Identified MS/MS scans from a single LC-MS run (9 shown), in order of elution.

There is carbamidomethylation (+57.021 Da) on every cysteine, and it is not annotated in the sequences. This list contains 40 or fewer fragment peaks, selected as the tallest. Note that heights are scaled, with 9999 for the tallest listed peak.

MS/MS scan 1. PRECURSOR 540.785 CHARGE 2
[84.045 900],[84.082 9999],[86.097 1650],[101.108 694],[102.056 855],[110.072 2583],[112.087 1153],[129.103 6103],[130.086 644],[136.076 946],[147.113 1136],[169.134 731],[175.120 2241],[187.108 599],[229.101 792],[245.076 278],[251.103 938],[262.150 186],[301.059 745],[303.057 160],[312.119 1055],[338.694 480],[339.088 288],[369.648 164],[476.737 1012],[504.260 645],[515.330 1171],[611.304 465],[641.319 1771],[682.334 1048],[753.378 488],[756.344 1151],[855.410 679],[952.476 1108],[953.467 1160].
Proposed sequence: KPVDHTMPR (0.99)
Chemical formula: C46H77N15O13S | Theoretical neutral mass: 1079.5546 Da
Peak identities:
175.120: y1
504.260: y4
641.319: y5
756.344: y6
855.410: y7
952.476: y8
476.737: y8 2+
101.108: a1
84.082: immonium K-NH3
110.072: immonium H
112.087: immonium R-NH3

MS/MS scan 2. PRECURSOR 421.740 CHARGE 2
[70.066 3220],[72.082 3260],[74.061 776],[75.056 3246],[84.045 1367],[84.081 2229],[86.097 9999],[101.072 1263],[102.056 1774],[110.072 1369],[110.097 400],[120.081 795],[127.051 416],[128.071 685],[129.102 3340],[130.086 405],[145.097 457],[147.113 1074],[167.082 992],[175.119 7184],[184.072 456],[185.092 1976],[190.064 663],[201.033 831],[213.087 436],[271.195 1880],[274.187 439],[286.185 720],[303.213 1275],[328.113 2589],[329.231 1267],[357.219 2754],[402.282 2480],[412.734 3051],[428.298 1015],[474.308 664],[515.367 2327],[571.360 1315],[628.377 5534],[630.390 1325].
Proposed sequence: DPDLVKR (0.98)
Chemical formula: C36H63N11O12 | Theoretical neutral mass: 841.4658 Da
Peak identities:
175.119: y1
303.213: y2
402.282: y3
515.367: y4
630.390: y5
213.087: b2
328.113: b3
286.185: y2-NH3
185.092: a2
412.734: precursor-H2O 2+
70.066: immonium P
72.082: immonium V
84.081: immonium K-NH3
86.097: immonium L/I

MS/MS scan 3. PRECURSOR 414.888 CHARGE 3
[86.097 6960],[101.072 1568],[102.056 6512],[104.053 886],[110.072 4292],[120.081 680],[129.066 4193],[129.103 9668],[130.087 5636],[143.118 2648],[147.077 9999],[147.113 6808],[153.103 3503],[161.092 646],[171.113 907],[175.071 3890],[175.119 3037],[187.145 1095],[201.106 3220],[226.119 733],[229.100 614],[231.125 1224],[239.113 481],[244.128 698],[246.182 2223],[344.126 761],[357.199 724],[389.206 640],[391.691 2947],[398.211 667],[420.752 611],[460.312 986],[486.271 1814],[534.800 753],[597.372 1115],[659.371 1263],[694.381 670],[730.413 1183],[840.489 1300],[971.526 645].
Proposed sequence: SSPMDKHTLVK (0.99)
Chemical formula: C53H91N15O17S | Theoretical neutral mass: 1241.6438 Da
Peak identities:
147.113: y1
246.182: y2
460.312: y4
597.372: y5
840.489: y7
420.752: y7 2+
971.526: y8
486.271: y8 2+
534.800: y9 2+
175.071: b2
129.103: y1-H2O
130.087: y1-NH3
147.077: a2
244.128: a3
201.106: internal PM-CO
229.100: internal PM
239.113: internal HT
344.126: internal PMD
86.097: immonium L/I
104.053: immonium M
110.072: immonium H

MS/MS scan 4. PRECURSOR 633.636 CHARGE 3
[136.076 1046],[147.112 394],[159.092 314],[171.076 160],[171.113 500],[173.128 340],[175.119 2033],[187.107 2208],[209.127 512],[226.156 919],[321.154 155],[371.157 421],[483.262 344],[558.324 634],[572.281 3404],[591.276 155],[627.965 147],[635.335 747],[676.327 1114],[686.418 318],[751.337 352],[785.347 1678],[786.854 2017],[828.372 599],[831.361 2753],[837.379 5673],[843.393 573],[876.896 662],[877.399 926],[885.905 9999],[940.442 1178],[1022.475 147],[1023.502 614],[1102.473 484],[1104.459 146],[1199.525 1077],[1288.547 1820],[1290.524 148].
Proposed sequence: KPTAGRPSGTDGSDFSYR (0.99)
Chemical formula: C80H123N25O29 | Theoretical neutral mass: 1897.8919 Da
Peak identities:
175.119: y1
572.281: y4
831.361: y7
1104.459: y10
1288.547: y12
751.337: y14 2+
786.854: y15 2+
837.379: y16 2+
885.905: y17 2+
226.156: b2
321.154: y2-NH3
828.372: y16-H2O 2+
876.896: y17-H2O 2+
877.399: y17-NH3 2+
209.127: b2-NH3
627.965: precursor-NH3 3+
136.076: immonium Y

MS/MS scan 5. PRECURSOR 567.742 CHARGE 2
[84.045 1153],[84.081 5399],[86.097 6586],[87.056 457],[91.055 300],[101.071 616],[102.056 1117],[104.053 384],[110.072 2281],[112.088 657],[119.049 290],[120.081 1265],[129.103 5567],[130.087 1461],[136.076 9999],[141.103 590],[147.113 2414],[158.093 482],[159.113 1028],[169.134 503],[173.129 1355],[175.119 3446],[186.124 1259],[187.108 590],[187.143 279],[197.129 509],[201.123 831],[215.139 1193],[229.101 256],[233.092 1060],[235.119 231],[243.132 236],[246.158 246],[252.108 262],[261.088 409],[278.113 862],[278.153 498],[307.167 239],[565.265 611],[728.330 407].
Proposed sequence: YNEYGTEMK (0.99)
Chemical formula: C49H71N11O18S | Theoretical neutral mass: 1133.4699 Da
Peak identities:
147.113: y1
278.153: y2
565.265: y5
728.330: y6
278.113: b2
129.103: y1-H2O
130.087: y1-NH3
261.088: b2-NH3
84.045: immonium E-H2O
84.081: immonium K-NH3
87.056: immonium N
102.056: immonium E
104.053: immonium M
136.076: immonium Y

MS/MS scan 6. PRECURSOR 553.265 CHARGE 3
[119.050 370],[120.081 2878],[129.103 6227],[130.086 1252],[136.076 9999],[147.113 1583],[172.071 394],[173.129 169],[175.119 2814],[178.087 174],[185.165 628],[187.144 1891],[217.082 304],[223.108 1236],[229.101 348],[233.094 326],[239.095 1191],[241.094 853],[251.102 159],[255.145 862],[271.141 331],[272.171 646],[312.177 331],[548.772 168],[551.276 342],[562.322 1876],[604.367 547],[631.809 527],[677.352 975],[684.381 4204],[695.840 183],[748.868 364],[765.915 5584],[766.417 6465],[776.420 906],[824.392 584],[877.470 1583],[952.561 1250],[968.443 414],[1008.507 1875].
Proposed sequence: YSENGVMTVDHLHR (0.99)
Chemical formula: C70H108N22O23S | Theoretical neutral mass: 1656.7678 Da
Peak identities:
175.119: y1
312.177: y2
562.322: y4
677.352: y5
776.420: y6
877.470: y7
1008.507: y8
251.102: b2
695.840: y12-NH3 2+
233.094: b2-H2O
223.108: a2
271.141: internal NGV
136.076: immonium Y

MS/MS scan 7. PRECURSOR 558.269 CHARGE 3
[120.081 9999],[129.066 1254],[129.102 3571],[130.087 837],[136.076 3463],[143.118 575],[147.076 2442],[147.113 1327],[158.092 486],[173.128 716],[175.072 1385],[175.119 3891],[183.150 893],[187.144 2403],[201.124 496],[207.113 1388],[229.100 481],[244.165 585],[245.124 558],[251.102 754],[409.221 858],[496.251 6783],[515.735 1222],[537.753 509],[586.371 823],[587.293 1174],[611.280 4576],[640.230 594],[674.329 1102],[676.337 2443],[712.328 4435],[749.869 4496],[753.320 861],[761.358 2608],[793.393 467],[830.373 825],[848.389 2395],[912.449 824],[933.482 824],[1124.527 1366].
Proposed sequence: SSFARPDSLTDSFSR (0.99)
Chemical formula: C71H109N21O26 | Theoretical neutral mass: 1671.7853 Da
Peak identities:
175.119: y1
409.221: y3
496.251: y4
611.280: y5
712.328: y6
912.449: y8
1124.527: y10
676.337: y12 2+
749.869: y13 2+
793.393: y14 2+
175.072: b2
761.358: b7
848.389: b8
158.092: y1-NH3
245.124: y2-NH3
830.373: b8-H2O
147.076: a2
173.128: internal SL-CO
201.124: internal SL
120.081: immonium F

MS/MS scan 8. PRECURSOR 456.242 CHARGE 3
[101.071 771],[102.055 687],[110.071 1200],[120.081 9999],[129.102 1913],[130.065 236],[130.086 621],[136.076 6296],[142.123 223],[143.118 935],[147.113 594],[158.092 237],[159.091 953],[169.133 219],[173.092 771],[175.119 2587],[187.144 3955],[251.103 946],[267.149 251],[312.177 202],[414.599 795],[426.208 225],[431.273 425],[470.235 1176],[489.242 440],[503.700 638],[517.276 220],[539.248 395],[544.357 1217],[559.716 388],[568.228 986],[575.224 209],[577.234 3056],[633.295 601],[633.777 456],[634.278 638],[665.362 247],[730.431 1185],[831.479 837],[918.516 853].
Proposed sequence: LGDYSTWLQKR (0.99)
Chemical formula: C62H95N17O18 | Theoretical neutral mass: 1365.7041 Da
Peak identities:
175.119: y1
431.273: y3
544.357: y4
730.431: y5
831.479: y6
918.516: y7
158.092: y1-NH3
143.118: a2
101.071: immonium Q
136.076: immonium Y
159.091: immonium W

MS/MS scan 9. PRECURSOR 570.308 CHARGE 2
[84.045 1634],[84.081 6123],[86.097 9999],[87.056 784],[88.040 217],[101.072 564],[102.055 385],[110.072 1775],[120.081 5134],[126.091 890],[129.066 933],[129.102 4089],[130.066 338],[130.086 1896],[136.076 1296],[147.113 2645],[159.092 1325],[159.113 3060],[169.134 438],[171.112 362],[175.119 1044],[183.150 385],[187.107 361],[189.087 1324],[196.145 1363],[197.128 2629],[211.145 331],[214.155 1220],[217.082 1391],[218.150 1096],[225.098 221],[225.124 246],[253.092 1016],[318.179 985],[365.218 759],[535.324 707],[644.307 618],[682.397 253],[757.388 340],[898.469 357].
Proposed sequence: QIDTFGLFAK (0.99)
Chemical formula: C54H82N12O15 | Theoretical neutral mass: 1138.6023 Da
Peak identities:
147.113: y1
218.150: y2
365.218: y3
535.324: y5
682.397: y6
898.469: y8
129.102: y1-H2O
130.086: y1-NH3
225.124: b2-NH3
644.307: b6-H2O
757.388: b7-H2O
101.072: a1
214.155: a2
171.112: internal GL
189.087: internal DT-CO
217.082: internal DT
318.179: internal FGL
84.045: immonium Q-NH3
84.081: immonium K-NH3
86.097: immonium L/I
88.040: immonium D
120.081: immonium F

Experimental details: Sample source (organism): Arabidopsis thaliana. The protease here was trypsin. Which instrument? Q Exactive.